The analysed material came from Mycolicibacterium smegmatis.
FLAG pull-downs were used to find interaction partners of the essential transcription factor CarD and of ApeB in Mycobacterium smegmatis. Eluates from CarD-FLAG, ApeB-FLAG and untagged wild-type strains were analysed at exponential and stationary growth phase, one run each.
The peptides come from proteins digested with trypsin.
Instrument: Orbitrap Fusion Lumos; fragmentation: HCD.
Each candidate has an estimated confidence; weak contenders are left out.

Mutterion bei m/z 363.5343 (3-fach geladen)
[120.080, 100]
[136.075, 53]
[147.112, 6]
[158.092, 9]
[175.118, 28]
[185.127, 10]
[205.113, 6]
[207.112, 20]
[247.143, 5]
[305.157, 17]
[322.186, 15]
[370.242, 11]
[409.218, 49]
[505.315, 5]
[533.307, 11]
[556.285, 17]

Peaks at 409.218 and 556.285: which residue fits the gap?
The interval measures 147.067 and matches phenylalanine (F), residue mass 147.068.

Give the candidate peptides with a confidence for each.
{"KALGYFSFR": "high"}

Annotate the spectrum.
120.080 [imm(F)]; 136.075 [imm(Y)]; 158.092 [y1-17]; 175.118 [y1]; 185.127 [int(AL)]; 205.113 [y3^2+]; 305.157 [y2-17]; 322.186 [y2]; 370.242 [b4]; 409.218 [y3]; 505.315 [a5]; 533.307 [b5]; 556.285 [y4]